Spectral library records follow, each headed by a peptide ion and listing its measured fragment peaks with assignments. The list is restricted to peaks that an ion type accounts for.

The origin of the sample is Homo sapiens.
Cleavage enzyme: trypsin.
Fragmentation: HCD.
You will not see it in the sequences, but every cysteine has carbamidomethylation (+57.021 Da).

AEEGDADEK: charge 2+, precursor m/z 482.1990
	763.314=307 [y7]
	745.298=157 [y7-H2O]
	634.272=293 [y6]
	462.221=154 [y4]
	391.182=144 [y3]
	276.156=239 [y2]
	258.146=224 [y2-H2O]
	201.086=464 [b2]
	173.092=999 [a2]
	147.113=355 [y1]
	130.087=203 [y1-NH3]
	129.103=346 [y1-H2O]
	102.056=351 [Imm-E]
	84.082=830 [Imm-K-NH3]
Assignment confidence: secure